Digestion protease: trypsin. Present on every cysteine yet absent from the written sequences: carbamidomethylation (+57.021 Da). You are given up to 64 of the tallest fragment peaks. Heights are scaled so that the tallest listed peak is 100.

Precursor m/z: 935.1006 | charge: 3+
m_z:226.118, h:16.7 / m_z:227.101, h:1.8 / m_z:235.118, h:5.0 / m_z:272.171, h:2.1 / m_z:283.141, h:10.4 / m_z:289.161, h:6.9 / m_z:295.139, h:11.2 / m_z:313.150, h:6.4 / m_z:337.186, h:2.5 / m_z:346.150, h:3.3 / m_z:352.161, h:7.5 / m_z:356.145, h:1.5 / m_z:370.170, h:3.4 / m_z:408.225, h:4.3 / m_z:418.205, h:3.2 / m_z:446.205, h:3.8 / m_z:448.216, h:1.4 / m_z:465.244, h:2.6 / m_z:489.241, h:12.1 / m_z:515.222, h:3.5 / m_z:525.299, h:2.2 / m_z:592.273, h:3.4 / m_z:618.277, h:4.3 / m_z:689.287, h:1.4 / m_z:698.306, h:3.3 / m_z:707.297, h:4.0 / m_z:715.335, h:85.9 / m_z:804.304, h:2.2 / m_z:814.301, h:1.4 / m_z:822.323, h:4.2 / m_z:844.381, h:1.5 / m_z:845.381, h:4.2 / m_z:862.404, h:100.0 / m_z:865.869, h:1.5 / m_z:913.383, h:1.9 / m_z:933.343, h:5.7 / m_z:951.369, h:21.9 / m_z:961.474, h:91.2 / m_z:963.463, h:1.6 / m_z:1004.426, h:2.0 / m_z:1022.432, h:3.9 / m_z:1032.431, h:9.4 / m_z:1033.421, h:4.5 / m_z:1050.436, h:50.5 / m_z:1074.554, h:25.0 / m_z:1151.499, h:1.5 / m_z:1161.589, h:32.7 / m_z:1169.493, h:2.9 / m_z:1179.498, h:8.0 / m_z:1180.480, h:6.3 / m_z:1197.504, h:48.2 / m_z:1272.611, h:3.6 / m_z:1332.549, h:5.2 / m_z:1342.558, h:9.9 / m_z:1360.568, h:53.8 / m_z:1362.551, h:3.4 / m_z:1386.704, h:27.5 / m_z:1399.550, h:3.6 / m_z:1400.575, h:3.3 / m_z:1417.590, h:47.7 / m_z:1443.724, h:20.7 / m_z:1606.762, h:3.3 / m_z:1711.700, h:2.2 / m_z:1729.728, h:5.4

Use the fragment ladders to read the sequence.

The 3+ precursor ion, m/z 935.1006, has neutral mass 2802.280 Da.

The y ions, taken from the C-terminus, build up from water plus a proton (19.018):
y2 289.161: +270.143 = a gap (could be N + R, in either order)
y3 418.205: +129.044 = E
y4 489.241: +71.036 = A
y5 618.277: +129.036 = E
y6 715.335: +97.058 = P
y7 862.404: +147.069 = F
y8 961.474: +99.070 = V
y9 1074.554: +113.080 = L/I
y10 1161.589: +87.035 = S
y12 1386.704: +225.115 = a gap (could be P + Q, in either order)
y13 1443.724: +57.020 = G
End of the y ladder to MH+: 1359.56 = unidentified residues

Start at 1.007 (a proton) and follow the b series from the N-terminus:
b2 235.118: +234.111 = a gap (could be A + Y, or F + S, or H + P, in either order)
b? 592.273: +357.155 = unidentified residues
b? 707.297: +115.024 = D
b? 822.323: +115.026 = D
b? 951.369: +129.046 = E
b? 1050.436: +99.067 = V
b? 1197.504: +147.068 = F
b? 1360.568: +163.064 = Y
b? 1417.590: +57.022 = G
b? 1729.728: +312.138 = unidentified residues

From these steps alone: [234.111 Da][357.155 Da]DDEVFYG[225.115 Da]SLVFPEAE[270.143 Da]. Read L as L or I.

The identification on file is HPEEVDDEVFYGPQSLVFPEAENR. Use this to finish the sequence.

234.111 Da is HP, whose residues add up to 234.112.
357.155 Da is EEV, whose residues add up to 357.154.
225.115 Da is PQ, whose residues add up to 225.111.
270.143 Da is NR, whose residues add up to 270.144.
Peptide mass: 2802.277 Da (calculated).

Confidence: 99%
Ion assignments:
internal-PQ: 226.118
internal-PE: 227.101
b2: 235.118
internal-GPQ: 283.141
y2: 289.161
internal-PQS-H2O: 295.139
internal-PQS: 313.150
b3-H2O: 346.150
internal-PEE: 356.145
internal-GPQS: 370.170
y3: 418.205
internal-YGPQ: 446.205
y4: 489.241
internal-PQSLV: 525.299
b5: 592.273
y5: 618.277
b6-H2O: 689.287
y6-NH3: 698.306
b6: 707.297
y6: 715.335
b7: 822.323
y7-NH3: 845.381
y7: 862.404
b8: 951.369
y8: 961.474
b9-H2O: 1032.431
b9: 1050.436
y9: 1074.554
y10: 1161.589
b10-H2O: 1179.498
b10: 1197.504
y11-NH3: 1272.611
b11-H2O: 1342.558
b11: 1360.568
y12: 1386.704
b12: 1417.590
y13: 1443.724
b15: 1729.728